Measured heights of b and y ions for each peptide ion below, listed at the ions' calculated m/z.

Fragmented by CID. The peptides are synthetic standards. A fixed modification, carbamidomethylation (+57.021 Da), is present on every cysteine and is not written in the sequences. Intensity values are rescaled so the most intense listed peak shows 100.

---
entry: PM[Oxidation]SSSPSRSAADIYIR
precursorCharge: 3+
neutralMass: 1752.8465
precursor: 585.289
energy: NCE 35
peakList:
  - [175.119, 1, "y1"]
  - [226.137, 2, "y3++"]
  - [245.095, 9, "b2"]
  - [288.203, 1, "y2"]
  - [332.127, 2, "b3"]
  - [340.192, 1, "y5++"]
  - [411.229, 1, "y7++"]
  - [419.159, 1, "b4"]
  - [423.692, 3, "b8++"]
  - [451.266, 3, "y3"]
  - [467.208, 2, "b9++"]
  - [502.727, 5, "b10++"]
  - [538.245, 4, "b11++"]
  - [564.350, 100, "y4"]
  - [576.312, 61, "y10++"]
  - [595.759, 9, "b12++"]
  - [603.244, 2, "b6"]
  - [624.838, 13, "y11++"]
  - [652.301, 3, "b13++"]
  - [668.354, 15, "y12++"]
  - [679.377, 5, "y5"]
  - [690.276, 2, "b7"]
  - [711.870, 12, "y13++"]
  - [733.833, 5, "b14++"]
  - [750.414, 5, "y6"]
  - [755.386, 93, "y14++"]
  - [790.375, 5, "b15++"]
  - [821.452, 2, "y7"]
  - [828.904, 20, "y15++"]
  - [846.377, 2, "b8"]
  - [908.484, 7, "y8"]
  - [933.409, 1, "b9"]
  - [1004.447, 1, "b10"]
  - [1064.585, 1, "y9"]
  - [1075.484, 1, "b11"]
  - [1151.617, 1, "y10"]
  - [1190.511, 1, "b12"]
  - [1303.595, 1, "b13"]
  - [1335.702, 1, "y12"]
  - [1466.658, 1, "b14"]

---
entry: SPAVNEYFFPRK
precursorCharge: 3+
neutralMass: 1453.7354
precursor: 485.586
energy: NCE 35
peakList:
  - [147.113, 1, "y1"]
  - [152.111, 1, "y2++"]
  - [185.092, 6, "b2"]
  - [256.129, 3, "b3"]
  - [274.171, 1, "y4++"]
  - [303.214, 1, "y2"]
  - [347.705, 2, "y5++"]
  - [355.198, 3, "b4"]
  - [400.267, 6, "y3"]
  - [429.237, 5, "y6++"]
  - [469.241, 1, "b5"]
  - [493.758, 1, "y7++"]
  - [547.335, 4, "y4"]
  - [550.780, 23, "y8++"]
  - [598.283, 5, "b6"]
  - [600.314, 31, "y9++"]
  - [635.833, 100, "y10++"]
  - [654.822, 1, "b11++"]
  - [684.359, 8, "y11++"]
  - [694.404, 5, "y5"]
  - [761.346, 2, "b7"]
  - [857.467, 1, "y6"]
  - [908.415, 2, "b8"]
  - [986.509, 1, "y7"]
  - [1055.483, 1, "b9"]
  - [1100.552, 1, "y8"]

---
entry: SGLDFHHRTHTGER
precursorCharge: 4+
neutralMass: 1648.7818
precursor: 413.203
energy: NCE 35
peakList:
  - [145.061, 8, "b2"]
  - [175.119, 2, "y1"]
  - [200.435, 1, "y5+++"]
  - [231.619, 3, "y4++"]
  - [234.117, 1, "y6+++"]
  - [258.145, 6, "b3"]
  - [265.458, 1, "b7+++"]
  - [286.151, 2, "y7+++"]
  - [300.148, 1, "y5++"]
  - [304.162, 1, "y2"]
  - [317.491, 1, "b8+++"]
  - [331.837, 5, "y8+++"]
  - [350.672, 1, "y6++"]
  - [351.174, 1, "b9+++"]
  - [361.183, 3, "y3"]
  - [373.172, 20, "b4"]
  - [377.524, 22, "y9+++"]
  - [397.683, 3, "b7++"]
  - [426.546, 1, "y10+++"]
  - [428.723, 3, "y7++"]
  - [449.550, 1, "b12+++"]
  - [462.231, 2, "y4"]
  - [464.889, 100, "y11+++"]
  - [475.733, 1, "b8++"]
  - [492.564, 1, "b13+++"]
  - [497.252, 54, "y8++"]
  - [520.240, 1, "b5"]
  - [526.257, 1, "b9++"]
  - [565.782, 2, "y9++"]
  - [594.786, 4, "b10++"]
  - [599.290, 1, "y5"]
  - [639.316, 1, "y10++"]
  - [657.299, 1, "b6"]
  - [673.821, 1, "b12++"]
  - [696.829, 2, "y11++"]
  - [700.337, 1, "y6"]
  - [794.358, 1, "b7"]
  - [993.497, 1, "y8"]

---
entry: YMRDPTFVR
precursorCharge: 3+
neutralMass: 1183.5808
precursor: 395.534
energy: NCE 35
peakList:
  - [175.119, 4, "y1"]
  - [211.132, 8, "y3++"]
  - [226.110, 2, "b3++"]
  - [261.655, 1, "y4++"]
  - [274.187, 21, "y2"]
  - [283.623, 100, "b4++"]
  - [295.111, 8, "b2"]
  - [310.182, 72, "y5++"]
  - [332.150, 11, "b5++"]
  - [367.695, 5, "y6++"]
  - [382.673, 75, "b6++"]
  - [421.256, 98, "y3"]
  - [445.746, 75, "y7++"]
  - [451.212, 1, "b3"]
  - [456.208, 4, "b7++"]
  - [505.742, 1, "b8++"]
  - [511.266, 35, "y8++"]
  - [522.303, 9, "y4"]
  - [566.239, 36, "b4"]
  - [619.356, 37, "y5"]
  - [663.292, 2, "b5"]
  - [734.383, 1, "y6"]
  - [764.340, 5, "b6"]
  - [911.408, 1, "b7"]

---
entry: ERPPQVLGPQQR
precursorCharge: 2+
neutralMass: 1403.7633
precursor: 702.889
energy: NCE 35
peakList:
  - [286.151, 17, "b2"]
  - [303.178, 1, "y2"]
  - [354.195, 2, "b6++"]
  - [383.204, 1, "b3"]
  - [399.235, 1, "y7++"]
  - [431.236, 1, "y3"]
  - [439.248, 1, "b8++"]
  - [463.264, 1, "y8++"]
  - [480.257, 1, "b4"]
  - [511.791, 3, "y9++"]
  - [528.289, 5, "y4"]
  - [551.804, 4, "b10++"]
  - [560.317, 42, "y10++"]
  - [585.310, 14, "y5"]
  - [608.315, 4, "b5"]
  - [638.368, 100, "y11++"]
  - [698.394, 4, "y6"]
  - [707.383, 1, "b6"]
  - [797.463, 8, "y7"]
  - [820.468, 14, "b7"]
  - [877.489, 7, "b8"]
  - [925.521, 2, "y8"]
  - [974.542, 1, "b9"]
  - [1022.574, 6, "y9"]
  - [1102.600, 13, "b10"]
  - [1119.627, 90, "y10"]
  - [1230.659, 10, "b11"]
  - [1275.728, 1, "y11"]

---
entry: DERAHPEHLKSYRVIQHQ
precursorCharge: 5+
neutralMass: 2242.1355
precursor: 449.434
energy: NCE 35
peakList:
  - [142.571, 1, "y2++"]
  - [147.076, 17, "y1"]
  - [201.093, 4, "b3++"]
  - [236.114, 1, "b6+++"]
  - [245.077, 3, "b2"]
  - [260.821, 1, "y6+++"]
  - [263.143, 4, "y4++"]
  - [279.128, 1, "b7+++"]
  - [284.135, 3, "y2"]
  - [305.141, 25, "b5++"]
  - [312.677, 1, "y5++"]
  - [324.814, 2, "b8+++"]
  - [344.186, 4, "y8+++"]
  - [353.667, 1, "b6++"]
  - [362.509, 2, "b9+++"]
  - [386.884, 7, "y9+++"]
  - [390.727, 3, "y6++"]
  - [401.178, 22, "b3"]
  - [405.207, 53, "b10+++"]
  - [412.194, 7, "y3"]
  - [418.188, 9, "b7++"]
  - [424.579, 32, "y10+++"]
  - [470.265, 14, "y11+++"]
  - [472.215, 14, "b4"]
  - [472.259, 14, "y7++"]
  - [486.718, 36, "b8++"]
  - [513.279, 4, "y12+++"]
  - [515.775, 61, "y8++"]
  - [525.278, 100, "y4"]
  - [540.606, 15, "b13+++"]
  - [543.260, 19, "b9++"]
  - [573.629, 5, "b14+++"]
  - [579.823, 13, "y9++"]
  - [591.317, 5, "y14+++"]
  - [607.307, 4, "b10++"]
  - [609.274, 34, "b5"]
  - [611.324, 10, "b15+++"]
  - [624.346, 2, "y5"]
  - [636.365, 5, "y10++"]
  - [650.823, 1, "b11++"]
  - [699.696, 1, "b17+++"]
  - [704.894, 7, "y11++"]
  - [706.327, 1, "b6"]
  - [732.355, 1, "b12++"]
  - [769.415, 1, "y12++"]
  - [780.448, 1, "y6"]
  - [810.406, 1, "b13++"]
  - [835.369, 5, "b7"]
  - [859.940, 1, "b14++"]
  - [886.471, 1, "y14++"]
  - [916.482, 1, "b15++"]
  - [921.990, 1, "y15++"]
  - [972.428, 1, "b8"]
  - [1000.040, 1, "y16++"]
  - [1030.543, 1, "y8"]
  - [1085.512, 1, "b9"]
  - [1158.638, 1, "y9"]

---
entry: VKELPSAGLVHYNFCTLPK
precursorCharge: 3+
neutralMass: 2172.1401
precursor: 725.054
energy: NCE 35
peakList:
  - [228.171, 3, "b2"]
  - [244.166, 5, "y2"]
  - [284.179, 1, "b5++"]
  - [309.668, 1, "y5++"]
  - [357.213, 6, "b3"]
  - [357.250, 6, "y3"]
  - [383.202, 1, "y6++"]
  - [440.223, 1, "y7++"]
  - [448.266, 1, "b9++"]
  - [458.297, 1, "y4"]
  - [470.297, 11, "b4"]
  - [497.800, 1, "b10++"]
  - [566.330, 4, "b11++"]
  - [567.350, 1, "b5"]
  - [590.284, 7, "y9++"]
  - [618.328, 1, "y5"]
  - [639.819, 3, "y10++"]
  - [654.382, 2, "b6"]
  - [760.390, 2, "y13++"]
  - [765.396, 1, "y6"]
  - [778.417, 1, "b14++"]
  - [782.441, 1, "b8"]
  - [803.906, 2, "y14++"]
  - [852.432, 100, "y15++"]
  - [879.439, 5, "y7"]
  - [895.525, 3, "b9"]
  - [908.956, 27, "b16++"]
  - [908.974, 27, "y16++"]
  - [973.496, 100, "y17++"]
  - [994.593, 2, "b10"]
  - [1014.025, 1, "b18++"]
  - [1037.543, 1, "y18++"]
  - [1042.503, 6, "y8"]
  - [1131.652, 1, "b11"]
  - [1179.562, 5, "y9"]
  - [1278.630, 2, "y10"]
  - [1391.714, 1, "y11"]
  - [1703.857, 1, "y15"]

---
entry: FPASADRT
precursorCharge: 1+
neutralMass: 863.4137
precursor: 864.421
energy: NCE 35
peakList:
  - [245.128, 1, "b2"]
  - [276.167, 50, "y2"]
  - [316.166, 3, "b3"]
  - [391.194, 4, "y3"]
  - [403.198, 2, "b4"]
  - [462.231, 2, "y4"]
  - [474.235, 10, "b5"]
  - [549.263, 34, "y5"]
  - [589.262, 21, "b6"]
  - [620.300, 55, "y6"]
  - [717.353, 22, "y7"]
  - [745.363, 100, "b7"]

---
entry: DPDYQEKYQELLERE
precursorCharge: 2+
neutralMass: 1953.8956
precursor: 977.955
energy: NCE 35
peakList:
  - [304.162, 3, "y2"]
  - [328.114, 2, "b3"]
  - [433.204, 5, "y3"]
  - [438.690, 1, "b7++"]
  - [491.177, 2, "b4"]
  - [520.222, 1, "b8++"]
  - [540.272, 1, "y8++"]
  - [546.288, 10, "y4"]
  - [584.251, 1, "b9++"]
  - [604.320, 1, "y9++"]
  - [619.236, 3, "b5"]
  - [659.372, 14, "y5"]
  - [668.841, 1, "y10++"]
  - [705.315, 1, "b11++"]
  - [732.870, 2, "y11++"]
  - [748.278, 8, "b6"]
  - [788.415, 11, "y6"]
  - [814.402, 100, "y12++"]
  - [826.378, 1, "b13++"]
  - [871.915, 38, "y13++"]
  - [876.373, 3, "b7"]
  - [904.429, 9, "b14++"]
  - [916.473, 17, "y7"]
  - [920.442, 4, "y14++"]
  - [1039.437, 3, "b8"]
  - [1079.537, 41, "y8"]
  - [1167.495, 2, "b9"]
  - [1207.632, 25, "y9"]
  - [1296.538, 4, "b10"]
  - [1336.674, 18, "y10"]
  - [1409.622, 3, "b11"]
  - [1464.733, 7, "y11"]
  - [1522.706, 2, "b12"]
  - [1627.796, 2, "y12"]
  - [1651.749, 2, "b13"]
  - [1742.823, 1, "y13"]

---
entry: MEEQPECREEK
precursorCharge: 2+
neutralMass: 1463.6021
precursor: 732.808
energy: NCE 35
peakList:
  - [261.090, 13, "b2"]
  - [276.155, 5, "y2"]
  - [361.169, 1, "y5++"]
  - [390.133, 12, "b3"]
  - [405.198, 1, "y3"]
  - [474.216, 6, "y7++"]
  - [518.192, 11, "b4"]
  - [530.713, 6, "b8++"]
  - [538.245, 8, "y8++"]
  - [561.299, 4, "y4"]
  - [595.234, 2, "b9++"]
  - [602.767, 26, "y9++"]
  - [615.244, 1, "b5"]
  - [659.756, 2, "b10++"]
  - [667.288, 9, "y10++"]
  - [721.330, 17, "y5"]
  - [744.287, 2, "b6"]
  - [850.372, 4, "y6"]
  - [904.318, 1, "b7"]
  - [947.425, 100, "y7"]
  - [1060.419, 4, "b8"]
  - [1075.484, 8, "y8"]
  - [1189.461, 19, "b9"]
  - [1204.526, 6, "y9"]
  - [1318.504, 10, "b10"]
  - [1333.569, 1, "y10"]

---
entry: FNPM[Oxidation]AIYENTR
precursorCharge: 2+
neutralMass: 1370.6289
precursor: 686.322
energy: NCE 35
peakList:
  - [262.119, 2, "b2"]
  - [276.167, 1, "y2"]
  - [359.171, 1, "b3"]
  - [390.210, 2, "y3"]
  - [398.203, 1, "y6++"]
  - [506.207, 1, "b4"]
  - [507.240, 1, "y8++"]
  - [519.252, 2, "y4"]
  - [555.766, 100, "y9++"]
  - [577.244, 2, "b5"]
  - [612.788, 1, "y10++"]
  - [682.315, 2, "y5"]
  - [690.328, 1, "b6"]
  - [795.400, 3, "y6"]
  - [853.391, 2, "b7"]
  - [866.437, 3, "y7"]
  - [982.434, 1, "b8"]
  - [1013.472, 1, "y8"]
  - [1096.477, 1, "b9"]
  - [1110.525, 9, "y9"]
  - [1197.525, 1, "b10"]
  - [1224.568, 1, "y10"]

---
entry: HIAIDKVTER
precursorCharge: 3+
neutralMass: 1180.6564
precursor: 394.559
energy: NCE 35
peakList:
  - [175.119, 17, "y1"]
  - [203.108, 1, "y3++"]
  - [218.139, 1, "b4++"]
  - [251.150, 41, "b2"]
  - [252.642, 19, "y4++"]
  - [275.653, 1, "b5++"]
  - [304.162, 16, "y2"]
  - [316.690, 27, "y5++"]
  - [322.187, 12, "b3"]
  - [339.700, 3, "b6++"]
  - [374.203, 9, "y6++"]
  - [389.235, 1, "b7++"]
  - [405.209, 100, "y3"]
  - [430.745, 11, "y7++"]
  - [435.271, 26, "b4"]
  - [439.758, 2, "b8++"]
  - [466.264, 71, "y8++"]
  - [504.278, 83, "y4"]
  - [504.280, 83, "b9++"]
  - [522.806, 38, "y9++"]
  - [550.298, 45, "b5"]
  - [632.373, 6, "y5"]
  - [678.393, 19, "b6"]
  - [747.400, 5, "y6"]
  - [777.462, 1, "b7"]
  - [860.484, 1, "y7"]
  - [931.521, 1, "y8"]